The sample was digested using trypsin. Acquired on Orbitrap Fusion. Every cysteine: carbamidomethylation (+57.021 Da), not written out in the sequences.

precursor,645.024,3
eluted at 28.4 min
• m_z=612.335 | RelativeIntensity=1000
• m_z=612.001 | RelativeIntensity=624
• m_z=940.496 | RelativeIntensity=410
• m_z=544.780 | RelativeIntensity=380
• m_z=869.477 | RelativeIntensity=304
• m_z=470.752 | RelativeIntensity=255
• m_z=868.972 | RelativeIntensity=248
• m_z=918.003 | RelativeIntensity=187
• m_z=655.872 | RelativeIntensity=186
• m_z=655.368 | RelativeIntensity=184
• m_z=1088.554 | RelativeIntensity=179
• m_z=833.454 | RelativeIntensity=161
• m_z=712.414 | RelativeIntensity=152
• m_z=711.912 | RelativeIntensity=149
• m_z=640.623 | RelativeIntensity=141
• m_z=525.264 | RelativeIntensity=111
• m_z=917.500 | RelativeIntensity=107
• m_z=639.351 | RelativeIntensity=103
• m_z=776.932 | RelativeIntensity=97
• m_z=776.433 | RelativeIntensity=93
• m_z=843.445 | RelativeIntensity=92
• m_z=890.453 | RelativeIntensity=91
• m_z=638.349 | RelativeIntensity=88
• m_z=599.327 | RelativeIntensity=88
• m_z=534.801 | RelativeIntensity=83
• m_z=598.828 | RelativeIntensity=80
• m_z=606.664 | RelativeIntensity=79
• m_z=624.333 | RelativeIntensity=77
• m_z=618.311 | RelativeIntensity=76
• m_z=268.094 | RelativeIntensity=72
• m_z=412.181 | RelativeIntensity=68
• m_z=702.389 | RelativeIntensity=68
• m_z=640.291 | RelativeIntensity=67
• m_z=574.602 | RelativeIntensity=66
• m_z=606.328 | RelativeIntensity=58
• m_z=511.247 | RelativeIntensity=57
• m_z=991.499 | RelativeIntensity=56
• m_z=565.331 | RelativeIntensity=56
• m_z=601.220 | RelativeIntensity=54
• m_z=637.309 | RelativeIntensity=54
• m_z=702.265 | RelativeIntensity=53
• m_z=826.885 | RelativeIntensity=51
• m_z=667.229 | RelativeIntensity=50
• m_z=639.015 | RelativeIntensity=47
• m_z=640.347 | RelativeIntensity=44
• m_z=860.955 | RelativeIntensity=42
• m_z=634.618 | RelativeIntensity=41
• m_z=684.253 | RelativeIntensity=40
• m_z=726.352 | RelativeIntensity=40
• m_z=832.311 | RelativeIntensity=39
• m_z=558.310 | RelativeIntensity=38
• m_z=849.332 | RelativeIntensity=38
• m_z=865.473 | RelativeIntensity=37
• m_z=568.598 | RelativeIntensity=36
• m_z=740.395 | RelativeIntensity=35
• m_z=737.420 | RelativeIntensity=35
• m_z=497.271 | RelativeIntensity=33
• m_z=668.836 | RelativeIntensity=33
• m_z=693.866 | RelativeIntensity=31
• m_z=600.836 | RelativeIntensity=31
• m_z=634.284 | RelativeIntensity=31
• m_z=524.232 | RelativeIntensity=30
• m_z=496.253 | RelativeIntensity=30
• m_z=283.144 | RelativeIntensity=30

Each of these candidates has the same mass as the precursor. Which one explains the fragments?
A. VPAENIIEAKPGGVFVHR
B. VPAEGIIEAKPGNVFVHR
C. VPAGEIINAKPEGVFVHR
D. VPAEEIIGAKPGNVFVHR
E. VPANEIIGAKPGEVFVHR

The answer is E, VPANEIIGAKPGEVFVHR. Matching the b and y ions to the spectrum gives 10 for A, 4 for B, 9 for C, 4 for D and 16 for E.

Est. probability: 99%
Explained peaks: 612.335 y17+++ 13C, 612.001 y17+++, 940.496 y8+, 869.477 y16++ 13C, 470.752 y8++, 868.972 y16++, 918.003 y17++ 13C, 655.872 y12++ 13C, 655.368 y12++, 833.454 y15++, 712.414 y13++ 13C, 711.912 y13++, 525.264 int(PANEI), 917.500 y17++, 639.351 precursor-NH3+++, 776.932 y14++ 13C, 776.433 y14++, 843.445 y7+, 638.349 int(PANEII), 599.327 y11++ 13C, 534.801 y9++, 598.828 y11++, 624.333 b6+, 412.181 int(PANE), 606.328 b6-H2O+, 511.247 b5+, 639.015 precursor-H2O+++, 558.310 y4+, 865.473 b9+, 737.420 b7+